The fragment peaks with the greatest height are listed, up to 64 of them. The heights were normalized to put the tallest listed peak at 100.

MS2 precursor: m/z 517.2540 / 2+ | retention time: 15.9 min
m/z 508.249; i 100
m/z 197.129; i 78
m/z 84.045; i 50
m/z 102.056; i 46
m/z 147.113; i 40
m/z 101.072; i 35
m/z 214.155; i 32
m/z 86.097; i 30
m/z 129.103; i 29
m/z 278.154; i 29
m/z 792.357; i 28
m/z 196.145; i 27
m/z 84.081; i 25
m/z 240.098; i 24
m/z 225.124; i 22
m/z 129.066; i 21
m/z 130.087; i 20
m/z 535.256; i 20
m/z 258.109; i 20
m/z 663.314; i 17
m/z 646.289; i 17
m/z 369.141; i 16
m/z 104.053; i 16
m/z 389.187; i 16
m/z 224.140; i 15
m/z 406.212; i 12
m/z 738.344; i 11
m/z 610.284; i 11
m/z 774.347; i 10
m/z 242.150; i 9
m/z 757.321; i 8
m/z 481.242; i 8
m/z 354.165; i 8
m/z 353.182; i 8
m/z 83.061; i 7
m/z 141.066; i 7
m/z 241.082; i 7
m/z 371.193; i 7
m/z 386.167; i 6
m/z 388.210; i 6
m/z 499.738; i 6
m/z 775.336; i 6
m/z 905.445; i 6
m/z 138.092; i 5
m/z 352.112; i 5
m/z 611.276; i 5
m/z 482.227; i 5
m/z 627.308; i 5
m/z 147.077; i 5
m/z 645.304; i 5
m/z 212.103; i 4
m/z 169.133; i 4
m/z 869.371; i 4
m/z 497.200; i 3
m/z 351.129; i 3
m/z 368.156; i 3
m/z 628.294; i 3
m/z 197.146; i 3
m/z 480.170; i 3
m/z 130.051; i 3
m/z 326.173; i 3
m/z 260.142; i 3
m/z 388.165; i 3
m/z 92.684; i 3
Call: QIEQEQMK
Certainty: 50%
Other possibilities: QLEQEQMK (50%)
Leucine and isoleucine cannot be told apart here.
Peak labels, assuming the first: {"147.113": "y1", "278.154": "y2", "406.212": "y3", "535.256": "y4", "663.314": "y5", "792.357": "y6", "905.445": "y7", "242.150": "b2", "371.193": "b3", "628.294": "b5", "129.103": "y1-18", "130.087": "y1-17", "260.142": "y2-18", "389.187": "y3-17", "645.304": "y5-18", "646.289": "y5-17", "774.347": "y6-18", "775.336": "y6-17", "388.165": "y6-17^2+", "224.140": "b2-18", "225.124": "b2-17", "353.182": "b3-18", "354.165": "b3-17", "481.242": "b4-18", "482.227": "b4-17", "610.284": "b5-18", "738.344": "b6-18", "101.072": "a1", "214.155": "a2", "508.249": "precursor-18^2+", "240.098": "EQ-18 internal", "258.109": "EQ internal", "368.156": "QEQ-18 internal", "386.167": "QEQ internal", "84.045": "immonium E-18", "84.081": "immonium K-17", "86.097": "immonium L/I", "102.056": "immonium E", "104.053": "immonium M"}

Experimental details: Sample details: method: data-dependent acquisition. Protease: trypsin. The technique used to fragment the peptides was HCD.